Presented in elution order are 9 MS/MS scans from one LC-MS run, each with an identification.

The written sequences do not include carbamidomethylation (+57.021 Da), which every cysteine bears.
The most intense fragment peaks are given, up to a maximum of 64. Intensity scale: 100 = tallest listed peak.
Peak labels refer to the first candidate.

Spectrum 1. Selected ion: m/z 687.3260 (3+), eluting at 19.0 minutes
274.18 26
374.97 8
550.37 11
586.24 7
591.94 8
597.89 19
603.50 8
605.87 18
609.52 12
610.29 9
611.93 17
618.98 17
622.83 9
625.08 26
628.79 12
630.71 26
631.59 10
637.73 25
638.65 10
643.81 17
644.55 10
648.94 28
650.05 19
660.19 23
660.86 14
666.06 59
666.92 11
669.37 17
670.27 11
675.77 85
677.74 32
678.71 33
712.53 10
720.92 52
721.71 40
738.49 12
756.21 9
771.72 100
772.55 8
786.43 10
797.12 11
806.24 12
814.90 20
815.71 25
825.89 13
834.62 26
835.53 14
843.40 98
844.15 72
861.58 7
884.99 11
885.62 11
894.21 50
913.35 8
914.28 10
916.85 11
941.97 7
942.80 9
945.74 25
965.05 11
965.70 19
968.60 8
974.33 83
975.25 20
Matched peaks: [(274.18, "y2 +VR"), (550.37, "y4 +FE"), (786.43, "y6 +VH"), (648.94, "y11++"), (720.92, "y13++ +GS"), (771.72, "y14++ +T"), (814.90, "y15++ +S"), (843.40, "y16++ +G"), (916.85, "y17++ +M[Oxidation]"), (945.74, "y18++ +G"), (974.33, "y19++ +G"), (637.73, "b14++"), (756.21, "b16++ +VH"), (894.21, "b18++ +FE"), (669.37, "y5-H2O")]
Top candidate: IGGM[Oxidation]GSTGSSTANHVHFEVR
Estimated confidence: 99%
Elemental formula: C85H134N28O30S
Calculated mass: 2058.9541 Da
Cleavages seen: 11 of 19
Order taken from the database: G8-S9, S10-H14, V15-H16, F17-E18, V19-R20

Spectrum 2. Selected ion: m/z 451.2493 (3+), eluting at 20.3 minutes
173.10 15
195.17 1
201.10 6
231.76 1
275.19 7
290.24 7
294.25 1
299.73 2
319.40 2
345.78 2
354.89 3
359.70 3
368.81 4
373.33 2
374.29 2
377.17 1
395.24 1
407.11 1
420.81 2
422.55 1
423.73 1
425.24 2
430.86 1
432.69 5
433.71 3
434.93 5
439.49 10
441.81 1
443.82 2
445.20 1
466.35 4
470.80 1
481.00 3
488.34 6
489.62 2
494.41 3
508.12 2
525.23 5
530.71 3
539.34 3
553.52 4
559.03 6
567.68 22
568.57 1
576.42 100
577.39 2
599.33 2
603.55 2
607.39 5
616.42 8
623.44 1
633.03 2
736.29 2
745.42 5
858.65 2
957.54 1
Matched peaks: [(275.19, "y3 +GAK"), (488.34, "y5 +NV"), (616.42, "y6 +Q"), (745.42, "y7 +E"), (373.33, "y7++"), (858.65, "y8 +I"), (957.54, "y9 +V"), (576.42, "y11++ +GH"), (633.03, "y12++ +I"), (494.41, "b5"), (607.39, "b6 +I"), (736.29, "b7 +E"), (368.81, "b7++"), (432.69, "b8++ +Q"), (603.55, "b12++"), (173.10, "a2"), (466.35, "a5"), (567.68, "b11++ or y11-H2O++")]
Top candidate: SIGHVIEQNVGAK
Estimated confidence: 99%
Elemental formula: C58H98N18O19
Calculated mass: 1350.7256 Da
Cleavages seen: 9 of 12
Order taken from the database: G3-H4, N9-V10, G11-A12

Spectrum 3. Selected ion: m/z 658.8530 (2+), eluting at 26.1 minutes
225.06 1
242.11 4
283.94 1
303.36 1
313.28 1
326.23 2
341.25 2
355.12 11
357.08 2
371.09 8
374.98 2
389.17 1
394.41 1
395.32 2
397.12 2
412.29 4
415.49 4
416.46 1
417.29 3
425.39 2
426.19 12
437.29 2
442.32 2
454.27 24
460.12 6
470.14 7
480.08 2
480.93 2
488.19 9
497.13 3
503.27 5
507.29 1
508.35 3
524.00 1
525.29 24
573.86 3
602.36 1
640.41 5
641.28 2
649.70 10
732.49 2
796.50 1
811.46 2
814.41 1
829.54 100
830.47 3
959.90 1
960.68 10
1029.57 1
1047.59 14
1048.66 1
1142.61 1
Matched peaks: [(503.27, "y4"), (829.54, "y7 +PTQ"), (415.49, "y7++"), (960.68, "y8 +M"), (1047.59, "y9 +S"), (573.86, "y10++ +V"), (488.19, "b5"), (470.14, "b5-H2O"), (242.11, "a3"), (460.12, "a5"), (649.70, "precursor-H2O++"), (830.47, "y7 13C"), (1048.66, "y9 13C")]
Top candidate: IGVSMPTQSLQR
Estimated confidence: 99%
Elemental formula: C55H97N17O18S
Calculated mass: 1315.6918 Da
Cleavages seen: 5 of 11
Order taken from the database: I1-G2, P6-Q8, S9-R12

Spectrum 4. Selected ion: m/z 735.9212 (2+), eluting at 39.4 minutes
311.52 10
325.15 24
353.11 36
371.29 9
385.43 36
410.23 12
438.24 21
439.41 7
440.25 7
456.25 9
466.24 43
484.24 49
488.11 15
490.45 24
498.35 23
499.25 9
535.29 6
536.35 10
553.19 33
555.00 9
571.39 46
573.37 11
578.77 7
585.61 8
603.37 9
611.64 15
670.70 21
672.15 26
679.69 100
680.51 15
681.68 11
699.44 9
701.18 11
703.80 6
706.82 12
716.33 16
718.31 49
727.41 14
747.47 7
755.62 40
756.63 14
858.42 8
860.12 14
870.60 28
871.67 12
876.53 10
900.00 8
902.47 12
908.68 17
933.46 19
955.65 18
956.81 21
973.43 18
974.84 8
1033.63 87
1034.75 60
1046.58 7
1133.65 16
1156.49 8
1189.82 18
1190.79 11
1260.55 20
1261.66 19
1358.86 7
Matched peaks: [(385.43, "y3 +PLR"), (498.35, "y4 +L"), (611.64, "y5 +I"), (755.62, "y7 +GS"), (870.60, "y8 +D"), (1033.63, "y9 +Y"), (1189.82, "y11 +GV"), (1260.55, "y12 +A"), (679.69, "y13++ +P"), (438.24, "b5"), (716.33, "b7 +YD"), (973.43, "b10 +GSI"), (955.65, "b10-H2O"), (410.23, "a5"), (573.37, "a6"), (439.41, "b5 13C"), (499.25, "y4 13C"), (756.63, "y7 13C"), (871.67, "y8 13C"), (1034.75, "y9 13C"), (1190.79, "y11 13C"), (1261.66, "y12 13C")]
Top candidate: IPAGVYDGSILPLR
Estimated confidence: 99%
Elemental formula: C68H111N17O19
Calculated mass: 1469.8242 Da
Cleavages seen: 9 of 13
Order taken from the database: G4-V5, G8-S9, P12-R14

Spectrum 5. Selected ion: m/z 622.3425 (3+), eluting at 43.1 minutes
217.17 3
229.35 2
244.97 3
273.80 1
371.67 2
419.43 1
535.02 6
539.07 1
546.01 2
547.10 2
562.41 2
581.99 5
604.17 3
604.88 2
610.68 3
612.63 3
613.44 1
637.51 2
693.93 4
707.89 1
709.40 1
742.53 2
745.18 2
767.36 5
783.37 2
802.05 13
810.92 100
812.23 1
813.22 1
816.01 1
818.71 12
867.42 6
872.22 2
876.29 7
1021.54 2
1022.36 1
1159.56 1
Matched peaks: [(637.51, "y11++"), (693.93, "y12++ +L"), (767.36, "y13++ +F"), (810.92, "y14++ +S"), (876.29, "y15++ +M"), (244.97, "b2 +LM"), (742.53, "y6-NH3"), (802.05, "y14-H2O++"), (867.42, "y15-H2O++"), (217.17, "a2")]
Top candidate: LMSFLNVETAEIIKEK
Estimated confidence: 90%
Elemental formula: C84H141N19O26S
Calculated mass: 1864.0016 Da
Cleavages seen: 5 of 15
Order taken from the database: N6-K16

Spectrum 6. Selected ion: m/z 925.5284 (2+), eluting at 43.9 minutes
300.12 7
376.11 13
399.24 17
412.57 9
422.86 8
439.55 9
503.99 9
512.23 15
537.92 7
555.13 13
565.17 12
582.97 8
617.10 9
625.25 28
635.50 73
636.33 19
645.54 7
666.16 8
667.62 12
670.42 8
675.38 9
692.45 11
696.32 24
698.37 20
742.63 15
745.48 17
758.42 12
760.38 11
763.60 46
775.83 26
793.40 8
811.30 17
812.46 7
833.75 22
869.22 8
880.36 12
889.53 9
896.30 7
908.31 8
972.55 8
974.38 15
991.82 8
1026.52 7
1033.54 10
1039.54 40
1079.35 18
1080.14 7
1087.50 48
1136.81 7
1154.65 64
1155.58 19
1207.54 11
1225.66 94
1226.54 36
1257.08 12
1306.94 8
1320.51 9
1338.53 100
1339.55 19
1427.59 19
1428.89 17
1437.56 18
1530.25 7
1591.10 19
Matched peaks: [(635.50, "y5"), (763.60, "y6 +K"), (1039.54, "y8 +LY"), (1154.65, "y9 +D"), (1225.66, "y10 +A"), (1338.53, "y11 +L"), (1437.56, "y12 +V"), (775.83, "y13++ +L"), (869.22, "y15++ +AD"), (300.12, "b3 +IAD"), (512.23, "b5 +LV"), (625.25, "b6 +L"), (696.32, "b7 +A"), (811.30, "b8 +D"), (1087.50, "b10 +LY"), (1427.59, "b13 +KPD"), (908.31, "y7-H2O"), (1207.54, "y10-H2O"), (793.40, "b8-H2O"), (636.33, "y5 13C"), (812.46, "b8 13C"), (1155.58, "y9 13C"), (1226.54, "y10 13C"), (1339.55, "y11 13C")]
Top candidate: IADLVLADLYKPDYIK
Estimated confidence: 90%
Elemental formula: C88H140N18O25
Calculated mass: 1849.0237 Da
Cleavages seen: 10 of 15
Order taken from the database: A2-D3, L9-Y10, P12-D13, Y14-K16

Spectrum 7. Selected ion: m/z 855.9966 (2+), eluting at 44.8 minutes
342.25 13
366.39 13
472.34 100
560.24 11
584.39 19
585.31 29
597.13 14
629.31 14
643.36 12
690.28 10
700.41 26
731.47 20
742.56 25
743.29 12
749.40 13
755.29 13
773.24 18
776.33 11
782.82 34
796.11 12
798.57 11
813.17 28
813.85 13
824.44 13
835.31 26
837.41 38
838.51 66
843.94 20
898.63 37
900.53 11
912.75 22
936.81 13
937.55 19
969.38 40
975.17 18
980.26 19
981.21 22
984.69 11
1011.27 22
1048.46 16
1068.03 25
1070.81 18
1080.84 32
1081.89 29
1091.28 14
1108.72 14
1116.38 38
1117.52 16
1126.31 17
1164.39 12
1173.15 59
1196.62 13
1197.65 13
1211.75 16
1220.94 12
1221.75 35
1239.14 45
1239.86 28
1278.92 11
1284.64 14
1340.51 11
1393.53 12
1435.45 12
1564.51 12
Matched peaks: [(472.34, "y4"), (585.31, "y5 +I"), (700.41, "y6 +D"), (912.75, "y8 +VL"), (969.38, "y9 +G"), (1284.64, "y12 +SEV"), (743.29, "y14++ +LS"), (643.36, "b6"), (742.56, "b7 +V"), (898.63, "b9 +GV"), (1239.86, "b12 +LDI"), (1108.72, "b11-H2O"), (1221.75, "b12-H2O")]
Top candidate: LILSSEVGVLDIPVEK
Estimated confidence: 99%
Elemental formula: C78H135N17O25
Calculated mass: 1709.9815 Da
Cleavages seen: 9 of 15
Order taken from the database: L3-S4, S5-E6, P13-K16

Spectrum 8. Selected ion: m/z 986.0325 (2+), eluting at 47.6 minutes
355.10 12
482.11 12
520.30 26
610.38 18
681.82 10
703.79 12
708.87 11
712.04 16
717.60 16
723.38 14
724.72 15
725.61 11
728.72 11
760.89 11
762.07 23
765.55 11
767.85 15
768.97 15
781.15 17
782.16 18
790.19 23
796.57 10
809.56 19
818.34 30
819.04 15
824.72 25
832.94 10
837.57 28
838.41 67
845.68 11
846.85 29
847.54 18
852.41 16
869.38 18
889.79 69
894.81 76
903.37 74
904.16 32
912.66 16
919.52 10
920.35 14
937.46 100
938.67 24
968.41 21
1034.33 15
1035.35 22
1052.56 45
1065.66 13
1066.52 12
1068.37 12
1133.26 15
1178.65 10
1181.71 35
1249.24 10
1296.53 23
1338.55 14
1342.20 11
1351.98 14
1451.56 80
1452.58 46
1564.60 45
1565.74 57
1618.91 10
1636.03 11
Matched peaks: [(520.30, "y5"), (790.19, "y8 +NGV"), (1034.33, "y10 +DE"), (1618.91, "y15"), (845.68, "y16++ +A"), (482.11, "b5"), (610.38, "b6 +K"), (723.38, "b7 +I"), (838.41, "b8 +D"), (937.46, "b9 +V"), (1052.56, "b10 +D"), (1181.71, "b11 +E"), (1451.56, "b14 +NGV"), (1564.60, "b15 +I"), (818.34, "b16++ +A"), (903.37, "b18++ +GL"), (1035.35, "b10-NH3"), (919.52, "y9 or b9-H2O"), (920.35, "b9-NH3 or y18-H2O++"), (1452.58, "b14 13C")]
Top candidate: IPAAEKIDVDENGVIAGLF
Estimated confidence: 99%
Elemental formula: C89H143N21O29
Calculated mass: 1970.0361 Da
Cleavages seen: 13 of 18
Order taken from the database: I1-A3, N12-V14, G17-L18

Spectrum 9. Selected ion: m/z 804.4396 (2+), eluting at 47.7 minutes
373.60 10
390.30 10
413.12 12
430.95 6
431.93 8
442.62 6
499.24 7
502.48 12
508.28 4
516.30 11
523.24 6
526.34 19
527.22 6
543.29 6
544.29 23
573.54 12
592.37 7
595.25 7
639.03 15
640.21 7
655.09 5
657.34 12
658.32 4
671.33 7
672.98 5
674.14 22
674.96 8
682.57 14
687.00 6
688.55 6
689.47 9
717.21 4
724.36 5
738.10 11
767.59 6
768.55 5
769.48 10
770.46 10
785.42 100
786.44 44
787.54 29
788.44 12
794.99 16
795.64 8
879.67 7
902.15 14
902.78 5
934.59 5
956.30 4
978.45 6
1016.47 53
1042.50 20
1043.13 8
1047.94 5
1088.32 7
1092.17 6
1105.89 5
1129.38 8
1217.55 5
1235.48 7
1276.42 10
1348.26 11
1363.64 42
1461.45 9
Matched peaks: [(502.48, "y4"), (674.14, "y6 +TA"), (1016.47, "y9 +NVE"), (1129.38, "y10 +L"), (1276.42, "y11 +F"), (639.03, "y11++"), (1363.64, "y12 +S"), (682.57, "y12++"), (592.37, "b5"), (1235.48, "b11"), (1461.45, "b13 +II"), (657.34, "y6-NH3"), (1088.32, "b10-H2O"), (1217.55, "b11-H2O"), (795.64, "precursor-H2O++"), (658.32, "y6-NH3 13C"), (674.96, "y6 13C")]
Top candidate: LMSFLNVETAEIIK
Estimated confidence: 99%
Elemental formula: C73H122N16O22S
Calculated mass: 1606.8640 Da
Cleavages seen: 8 of 13
Order taken from the database: L1-M2, N6-E8, T9-A10

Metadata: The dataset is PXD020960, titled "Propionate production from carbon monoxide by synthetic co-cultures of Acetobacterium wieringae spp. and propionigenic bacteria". The study covers Acetobacterium wieringae and Anaerotignum neopropionicum DSM 3847. The sample: strain: Acetobacterium wieringae strain JM + Anaerotignum neopropionicum DSM 3847; material: cell pellet; treatment: carbon monoxide with 20 mM acetate; medium: basal medium with 1 mM formate, 0.1 g/L yeast extract, 20 mM acetate, CO/N2/CO2 (50:30:20) headspace; time: day 15; extract: SDS lysate, in-gel trypsin digest; fraction: gel slice 1. Proteolysis was carried out with trypsin. For these measurements the instrument was LTQ Orbitrap and fragmentation was done by CID. Fragment tolerance: 0.5 m/z.